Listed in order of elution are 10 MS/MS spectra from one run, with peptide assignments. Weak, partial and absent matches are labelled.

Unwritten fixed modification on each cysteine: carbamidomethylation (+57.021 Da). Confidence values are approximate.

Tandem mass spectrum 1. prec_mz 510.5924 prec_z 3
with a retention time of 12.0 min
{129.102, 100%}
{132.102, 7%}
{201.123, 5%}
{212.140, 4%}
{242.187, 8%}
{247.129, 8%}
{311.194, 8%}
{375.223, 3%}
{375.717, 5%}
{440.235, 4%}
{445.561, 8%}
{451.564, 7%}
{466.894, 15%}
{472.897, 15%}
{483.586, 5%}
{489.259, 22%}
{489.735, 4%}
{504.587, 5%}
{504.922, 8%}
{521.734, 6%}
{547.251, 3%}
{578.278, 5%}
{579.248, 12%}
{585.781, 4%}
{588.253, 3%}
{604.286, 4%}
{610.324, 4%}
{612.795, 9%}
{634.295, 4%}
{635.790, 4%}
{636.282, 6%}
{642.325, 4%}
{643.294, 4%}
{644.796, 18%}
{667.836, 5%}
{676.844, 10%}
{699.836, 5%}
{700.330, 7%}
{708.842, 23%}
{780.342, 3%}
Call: LKKNHEEEM[Oxidation]KDL (high)
Calculated mass: 1528.7555 Da | Neutral mass: 1528.755 Da | Order not shown by the fragments: K3-H5, E8-M9
What each peak is: y1 +L 132.102, y2 +D 247.129, y3 +K 375.223, y6 +EEM[Oxidation] 780.342, y10^2+ 644.796, y11^2+ +K 708.842, y11^3+ 472.897, b2 +LK 242.187, b5^2+ +KNH 311.194, b6^2+ +E 375.717, b7^2+ +E 440.235, b9^2+ +EM[Oxidation] 578.278, b10^2+ +K 642.325, b11^2+ +D 699.836, y10-CH4SO^2+ 612.795, y10-H2O^2+ 635.790, y10-NH3^2+ 636.282, y11-CH4SO^2+ 676.844, y11-NH3^2+ 700.330, prec-CH4SO^3+ 489.259, prec-H2O^3+ 504.587, prec-NH3^3+ 504.922

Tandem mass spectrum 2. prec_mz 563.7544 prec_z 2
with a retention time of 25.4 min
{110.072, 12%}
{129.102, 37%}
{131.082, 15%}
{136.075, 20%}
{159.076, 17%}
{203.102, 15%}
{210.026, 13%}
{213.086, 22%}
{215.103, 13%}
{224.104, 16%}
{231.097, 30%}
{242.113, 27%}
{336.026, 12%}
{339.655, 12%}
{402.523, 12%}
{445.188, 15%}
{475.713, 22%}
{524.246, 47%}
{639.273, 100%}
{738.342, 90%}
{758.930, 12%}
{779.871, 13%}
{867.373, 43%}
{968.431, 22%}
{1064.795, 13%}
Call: ASTEVDGERY (high)
Calculated mass: 1125.4938 Da | Neutral mass: 1125.494 Da | Order not shown by the fragments: A1-S2, T3-E4, G7-Y10
What each peak is: y4 524.246, y5 +D 639.273, y6 +V 738.342, y8 +TE 968.431, b2 +AS 159.076, y8-H2O^2+ 475.713, b3-H2O 242.113, a2 131.082, TE-CO internal 203.102, TE-H2O internal 213.086, VD internal 215.103, TE internal 231.097, Imm-Y 136.075

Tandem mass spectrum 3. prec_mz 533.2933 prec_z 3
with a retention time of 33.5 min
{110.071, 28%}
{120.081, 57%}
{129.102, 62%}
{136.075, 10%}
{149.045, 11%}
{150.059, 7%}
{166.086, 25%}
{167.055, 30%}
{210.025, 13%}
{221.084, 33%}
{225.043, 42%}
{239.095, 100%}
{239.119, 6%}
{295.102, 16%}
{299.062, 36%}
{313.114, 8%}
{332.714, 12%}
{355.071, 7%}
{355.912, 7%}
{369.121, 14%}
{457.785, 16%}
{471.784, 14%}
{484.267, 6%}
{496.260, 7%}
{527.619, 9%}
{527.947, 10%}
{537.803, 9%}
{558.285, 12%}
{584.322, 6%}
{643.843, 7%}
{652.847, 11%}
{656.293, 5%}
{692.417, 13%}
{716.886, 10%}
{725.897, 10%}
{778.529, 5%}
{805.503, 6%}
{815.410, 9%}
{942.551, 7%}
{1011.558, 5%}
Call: GKRPPGVLHCTTKF (fairly high)
Calculated mass: 1596.8559 Da | Neutral mass: 1596.858 Da | Order not shown by the fragments: G1-V7, C10-T12
What each peak is: y1 +F 166.086, b7 692.417, b8 +L 805.503, b9 +H 942.551, b9^2+ 471.784, b12^2+ +CTT 652.847, b12-H2O^2+ 643.843, prec-NH3^3+ 527.619, Imm-H 110.071, Imm-F 120.081

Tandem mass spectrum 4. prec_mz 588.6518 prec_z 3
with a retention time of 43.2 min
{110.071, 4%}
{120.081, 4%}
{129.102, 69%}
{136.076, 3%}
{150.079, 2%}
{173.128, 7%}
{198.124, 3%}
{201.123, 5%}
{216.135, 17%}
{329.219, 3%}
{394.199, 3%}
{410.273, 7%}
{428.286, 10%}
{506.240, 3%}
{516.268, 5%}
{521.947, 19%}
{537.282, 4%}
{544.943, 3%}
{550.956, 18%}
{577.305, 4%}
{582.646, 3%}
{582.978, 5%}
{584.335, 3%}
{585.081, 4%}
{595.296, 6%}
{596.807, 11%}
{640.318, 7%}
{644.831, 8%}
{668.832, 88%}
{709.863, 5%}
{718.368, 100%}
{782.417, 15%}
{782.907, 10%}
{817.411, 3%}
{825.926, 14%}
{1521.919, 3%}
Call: LSKVGSPSSRIDRTNF (fairly high)
Calculated mass: 1762.9326 Da | Neutral mass: 1762.934 Da | Order not shown by the fragments: P7-D12, R13-F16
What each peak is: y4 537.282, y10^2+ 596.807, y11^2+ +S 640.318, y12^2+ +G 668.832, y13^2+ +V 718.368, y14^2+ +K 782.417, y14^3+ 521.947, y15^2+ +S 825.926, y15^3+ 550.956, b2 +LS 201.123, b3 +K 329.219, b4 +V 428.286, y13-NH3^2+ 709.863, y15-NH3^2+ 817.411, b4-H2O 410.273, a2 173.128, prec-H2O^3+ 582.646, prec-NH3^3+ 582.978, SK-H2O internal 198.124, SK internal 216.135, Imm-F 120.081

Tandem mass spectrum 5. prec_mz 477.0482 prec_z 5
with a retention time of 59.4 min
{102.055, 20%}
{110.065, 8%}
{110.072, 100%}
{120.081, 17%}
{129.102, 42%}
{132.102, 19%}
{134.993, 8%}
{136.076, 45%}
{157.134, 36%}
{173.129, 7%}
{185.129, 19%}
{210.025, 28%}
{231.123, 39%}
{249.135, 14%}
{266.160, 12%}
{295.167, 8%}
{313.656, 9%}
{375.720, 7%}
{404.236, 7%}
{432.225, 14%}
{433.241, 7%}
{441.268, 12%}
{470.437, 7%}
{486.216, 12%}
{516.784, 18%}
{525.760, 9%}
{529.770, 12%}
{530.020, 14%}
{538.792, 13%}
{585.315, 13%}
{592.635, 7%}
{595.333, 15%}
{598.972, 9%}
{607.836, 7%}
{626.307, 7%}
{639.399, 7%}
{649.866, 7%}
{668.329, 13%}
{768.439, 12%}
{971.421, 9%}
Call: KHPNIVRLHDSISEEGHHYL (fairly high)
Calculated mass: 2380.2036 Da | Neutral mass: 2380.205 Da | Order not shown by the fragments: K1-H2, P3-D10, S13-E15, G16-H17
What each peak is: y1 +L 132.102, y2 +Y 295.167, y3 +H 432.225, y5 +GH 626.307, y5^2+ 313.656, y8 +SEE 971.421, y8^2+ 486.216, b2 +KH 266.160, b10^3+ 404.236, b11^3+ +S 433.241, b2-NH3 249.135, Imm-E 102.055, Imm-H 110.072, Imm-Y 136.076

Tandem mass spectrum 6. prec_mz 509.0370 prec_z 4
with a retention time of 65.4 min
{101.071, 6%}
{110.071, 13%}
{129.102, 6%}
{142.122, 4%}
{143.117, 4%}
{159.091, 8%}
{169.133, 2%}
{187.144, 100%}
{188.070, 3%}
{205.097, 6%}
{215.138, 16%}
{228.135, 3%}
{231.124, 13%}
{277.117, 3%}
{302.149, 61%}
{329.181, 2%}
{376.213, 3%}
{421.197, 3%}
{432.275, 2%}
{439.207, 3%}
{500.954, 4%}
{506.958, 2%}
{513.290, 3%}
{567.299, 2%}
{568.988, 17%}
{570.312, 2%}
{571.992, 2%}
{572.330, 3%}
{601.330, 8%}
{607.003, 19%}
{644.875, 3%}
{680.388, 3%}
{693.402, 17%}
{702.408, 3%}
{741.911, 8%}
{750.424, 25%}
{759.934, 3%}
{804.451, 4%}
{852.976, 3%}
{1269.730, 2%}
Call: TINPAKRITASEALKHPW (low); or TINPSKRITAAEALKHPW (low)
More than one sequence is compatible with the scan.
Neutral mass: 2032.119 Da
What each peak is for the first candidate: y1 +W 205.097, y2 +P 302.149, y3 +H 439.207, y4 +K 567.299, y5 +L 680.388, y6^2+ +A 376.213, y14^2+ 804.451, y15^2+ +P 852.976, y15^3+ 568.988, y16^3+ +N 607.003, b2 +TI 215.138, b3 +N 329.181, y3-H2O 421.197, y13-H2O^2+ 759.934, a2 187.144, IN internal 228.135, Imm-H 110.071, Imm-W 159.091

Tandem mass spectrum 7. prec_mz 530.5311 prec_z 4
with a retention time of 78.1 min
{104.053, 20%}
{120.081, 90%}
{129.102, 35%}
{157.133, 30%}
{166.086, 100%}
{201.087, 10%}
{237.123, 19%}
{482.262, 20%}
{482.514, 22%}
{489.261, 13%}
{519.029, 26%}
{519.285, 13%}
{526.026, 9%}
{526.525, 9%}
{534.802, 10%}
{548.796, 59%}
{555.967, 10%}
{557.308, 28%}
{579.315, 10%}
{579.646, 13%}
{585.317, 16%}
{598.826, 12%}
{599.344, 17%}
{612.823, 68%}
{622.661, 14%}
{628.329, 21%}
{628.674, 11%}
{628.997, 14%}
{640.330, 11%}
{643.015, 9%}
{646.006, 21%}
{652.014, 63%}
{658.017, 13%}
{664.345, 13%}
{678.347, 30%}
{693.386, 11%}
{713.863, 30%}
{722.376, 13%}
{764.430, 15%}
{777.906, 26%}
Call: AIGARARAEAEQMAKKAEAF (fairly high)
Calculated mass: 2118.1004 Da | Neutral mass: 2118.095 Da | Order not shown by the fragments: A1-E11, K16-A17
What each peak is: y1 +F 166.086, y2 +A 237.123, y6 693.386, y7 +A 764.430, b11^2+ 548.796, b12^2+ +Q 612.823, b13^2+ +M 678.347, b14^2+ +A 713.863, b15^2+ +K 777.906, b17^3+ +KA 585.317, b18^3+ +E 628.329, b19^3+ +A 652.014, a2 157.133, prec-H2O^4+ 526.026, AE internal 201.087, Imm-M 104.053, Imm-F 120.081

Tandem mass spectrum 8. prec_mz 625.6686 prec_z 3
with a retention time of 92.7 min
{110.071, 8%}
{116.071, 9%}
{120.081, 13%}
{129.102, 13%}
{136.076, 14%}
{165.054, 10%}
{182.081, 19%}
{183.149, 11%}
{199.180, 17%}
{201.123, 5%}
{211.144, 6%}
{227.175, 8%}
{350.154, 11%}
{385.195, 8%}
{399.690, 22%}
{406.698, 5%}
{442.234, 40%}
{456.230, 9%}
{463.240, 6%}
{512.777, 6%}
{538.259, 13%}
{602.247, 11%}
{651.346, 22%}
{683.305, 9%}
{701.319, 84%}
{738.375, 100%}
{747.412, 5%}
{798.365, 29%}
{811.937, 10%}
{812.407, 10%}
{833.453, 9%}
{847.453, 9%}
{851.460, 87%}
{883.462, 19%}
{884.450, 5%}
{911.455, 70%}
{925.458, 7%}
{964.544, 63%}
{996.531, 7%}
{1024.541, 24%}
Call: VSGRDADPILISLREAY (high)
Calculated mass: 1873.9898 Da | Neutral mass: 1873.984 Da | Order not shown by the fragments: V1-D7, R14-E15
What each peak is: y1 +Y 182.081, y4 +REA 538.259, y5 +L 651.346, y6 +S 738.375, y7 +I 851.460, y8 +L 964.544, b7 701.319, b8 +P 798.365, b8^2+ 399.690, b9 +I 911.455, b9^2+ 456.230, b10 +L 1024.541, b10^2+ 512.777, b15^2+ 811.937, b16^2+ +A 847.453, y7-H2O 833.453, b7-H2O 683.305, a9 883.462, PI-CO internal 183.149, IL-CO internal 199.180, IS internal 201.123, PI internal 211.144, IL internal 227.175, Imm-Y 136.076

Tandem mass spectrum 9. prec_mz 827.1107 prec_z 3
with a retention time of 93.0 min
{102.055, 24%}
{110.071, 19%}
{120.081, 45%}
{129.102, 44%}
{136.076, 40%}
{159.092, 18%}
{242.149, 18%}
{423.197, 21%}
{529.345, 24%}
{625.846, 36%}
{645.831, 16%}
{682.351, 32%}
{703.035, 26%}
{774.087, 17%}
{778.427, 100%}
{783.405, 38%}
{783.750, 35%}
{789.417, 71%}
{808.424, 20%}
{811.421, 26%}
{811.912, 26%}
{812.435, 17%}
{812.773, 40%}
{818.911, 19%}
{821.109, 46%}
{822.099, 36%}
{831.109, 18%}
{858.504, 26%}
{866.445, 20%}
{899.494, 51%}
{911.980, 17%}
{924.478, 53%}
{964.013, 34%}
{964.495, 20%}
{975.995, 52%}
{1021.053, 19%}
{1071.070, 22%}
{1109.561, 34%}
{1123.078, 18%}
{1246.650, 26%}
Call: [Gln->pyro-Glu]-QARTIEIEGLRGANESLERQIL (fairly high)
Calculated mass: 2478.3190 Da | Neutral mass: 2478.310 Da | Order not shown by the fragments: Q1-R3, T4-I5, I7-E8, G9-R11, G12-E15, S16-E18, R19-L22
What each peak is: y4 529.345, y7 +SLE 858.504, y14^2+ 778.427, y16^2+ +IE 899.494, y17^2+ +E 964.013, y19^2+ +TI 1071.070, b6 682.351, b8 +IE 924.478, b11^2+ +GLR 625.846, b15^2+ 811.421, b18^2+ +SLE 975.995, b4-NH3 423.197, b20-NH3^2+ 1109.561, prec-H2O^3+ 821.109, QI internal 242.149, Imm-E 102.055

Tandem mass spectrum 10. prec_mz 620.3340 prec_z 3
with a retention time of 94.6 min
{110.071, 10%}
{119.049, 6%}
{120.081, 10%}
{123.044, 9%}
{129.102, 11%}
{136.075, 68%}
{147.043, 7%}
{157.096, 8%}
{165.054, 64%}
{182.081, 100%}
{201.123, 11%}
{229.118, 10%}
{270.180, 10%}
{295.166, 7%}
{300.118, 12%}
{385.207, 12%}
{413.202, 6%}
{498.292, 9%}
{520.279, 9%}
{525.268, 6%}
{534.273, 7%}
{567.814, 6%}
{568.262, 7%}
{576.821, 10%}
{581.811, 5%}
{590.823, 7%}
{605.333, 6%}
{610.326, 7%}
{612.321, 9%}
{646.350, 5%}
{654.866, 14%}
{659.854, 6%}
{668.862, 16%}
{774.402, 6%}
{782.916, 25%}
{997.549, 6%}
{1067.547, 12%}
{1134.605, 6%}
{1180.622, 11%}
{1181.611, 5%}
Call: DTTIHGKNTVIGVLDIY (fairly high)
Calculated mass: 1857.9836 Da | Neutral mass: 1857.980 Da | Order not shown by the fragments: D1-H5, G6-V10, G12-V13, L14-D15
What each peak is: y1 +Y 182.081, y2 +I 295.166, b5 568.262, b10 1067.547, b10^2+ 534.273, b11 +I 1180.622, b11^2+ 590.823, b13^2+ +GV 668.862, b15^2+ +LD 782.916, b3-H2O 300.118, b4-H2O 413.202, b10-H2O^2+ 525.268, b11-H2O^2+ 581.811, b12-H2O^2+ 610.326, b13-H2O^2+ 659.854, b15-NH3^2+ 774.402, GV-CO internal 129.102, GV internal 157.096, TV internal 201.123, LD internal 229.118, VIG internal 270.180, GVLD internal 385.207, Imm-H 110.071, Imm-Y 136.075

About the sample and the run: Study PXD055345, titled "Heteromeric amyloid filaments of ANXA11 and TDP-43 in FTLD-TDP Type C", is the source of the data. Organism(s): Homo sapiens. Sample conditions: material: prefrontal cortex, sarkosyl-insoluble filament extract; clinical group: FTLD-TDP type C; extract: sarkosyl-insoluble, chymotrypsin digest; fraction: 5. Proteins were proteolysed with chymotrypsin. The spectra come from Q Exactive Plus, and fragmentation was by HCD.